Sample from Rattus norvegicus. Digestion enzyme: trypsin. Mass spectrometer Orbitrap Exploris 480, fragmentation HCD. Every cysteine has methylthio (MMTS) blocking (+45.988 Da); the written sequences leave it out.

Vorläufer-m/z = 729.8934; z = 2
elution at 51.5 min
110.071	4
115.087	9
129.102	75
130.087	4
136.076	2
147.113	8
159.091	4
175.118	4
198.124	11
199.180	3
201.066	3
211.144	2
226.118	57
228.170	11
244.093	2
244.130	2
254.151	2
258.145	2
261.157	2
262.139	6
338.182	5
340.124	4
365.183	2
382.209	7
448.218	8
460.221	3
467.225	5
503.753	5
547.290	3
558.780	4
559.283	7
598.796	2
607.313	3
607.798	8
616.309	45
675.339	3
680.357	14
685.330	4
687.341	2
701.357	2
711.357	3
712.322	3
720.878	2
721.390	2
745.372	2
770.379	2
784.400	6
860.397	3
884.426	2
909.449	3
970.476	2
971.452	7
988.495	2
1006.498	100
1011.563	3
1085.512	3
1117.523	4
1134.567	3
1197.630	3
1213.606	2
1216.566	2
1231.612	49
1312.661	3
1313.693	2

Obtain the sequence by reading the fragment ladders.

Precursor m/z = 729.8934, charge = 2+, neutral mass = 1457.772 Da.

y series, reading in from the C-terminus, initial value water plus a proton (19.018):
y1 147.113: +128.095 = K
y2 262.139: +115.026 = D
y3 448.218: +186.079 = W
y4 547.290: +99.072 = V
y5 675.339: +128.049 = Q
y7 909.449: +234.110 = a gap consistent with A + Y, or F + S, or H + P
y8 1006.498: +97.049 = P
y9 1134.567: +128.069 = Q
y10 1231.612: +97.045 = P
From the end of the y ladder to the whole peptide (MH+): 227.17 = a gap consistent with K + V

b series from the N-terminal end, starting value H+ (1.007):
b2 228.170: +227.163 = a gap consistent with K + V
b 1011.563: +783.393 = an unassigned stretch
b 1197.630: +186.067 = W
b 1312.661: +115.031 = D
Spacing between the final b ion and MH+ minus water: 128.11 = K

The steps fix {227.163}PQP{234.110}QVWDK, where a mass stands for residues that they leave open.

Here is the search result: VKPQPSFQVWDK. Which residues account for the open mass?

227.163 Da is VK, whose residues add up to 227.163.
234.110 Da is SF, whose residues add up to 234.100.
The whole peptide comes to 1457.767 Da, against 1457.772 measured.

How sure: almost certain, 99%
Interpreted peaks:
1006.50	y8
129.10	y1-H2O
226.12	int PQ
1231.61	y10
616.31	y10++
680.36	y11++
198.12	int PQ-CO
228.17	b2
147.11	y1
448.22	y3
607.80	y10-NH3++
559.28	int PSFQV
262.14	y2
503.75	y8++
558.78	y9-H2O++
159.09	W immonium
130.09	y1-NH3
1117.52	y9-NH3
685.33	int PQPSFQ
1312.66	b11
547.29	y4
675.34	y5
1011.56	b9
1134.57	y9
1197.63	b10
909.45	y7
460.22	int QPSF
988.50	y8-H2O
244.13	y2-H2O
211.14	b2-NH3
1213.61	y10-H2O
720.88	precursor-H2O++